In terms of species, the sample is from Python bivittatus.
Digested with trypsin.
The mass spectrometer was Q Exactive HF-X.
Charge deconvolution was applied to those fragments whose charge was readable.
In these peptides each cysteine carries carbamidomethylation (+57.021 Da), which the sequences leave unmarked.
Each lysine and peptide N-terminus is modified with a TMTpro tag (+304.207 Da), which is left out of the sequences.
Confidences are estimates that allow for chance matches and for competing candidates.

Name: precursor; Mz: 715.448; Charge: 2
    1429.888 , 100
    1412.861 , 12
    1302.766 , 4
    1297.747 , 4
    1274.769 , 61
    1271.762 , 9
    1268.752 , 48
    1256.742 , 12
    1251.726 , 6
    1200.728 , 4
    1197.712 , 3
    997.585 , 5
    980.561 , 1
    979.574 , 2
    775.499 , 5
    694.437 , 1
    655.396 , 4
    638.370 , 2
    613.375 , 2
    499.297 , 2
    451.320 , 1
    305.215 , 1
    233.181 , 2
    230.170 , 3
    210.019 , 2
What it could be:
1) GHRPLNK [highly likely]
Modified residues: only the fixed ones | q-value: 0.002 | Organism: Python bivittatus
Peak identities:
y1: 451.320
y4: 775.499
b2: 499.297
b3: 655.396
b6: 979.574
b3-NH3: 638.370
precursor: 1429.888
tag ion: 305.215
b6 M+1: 980.561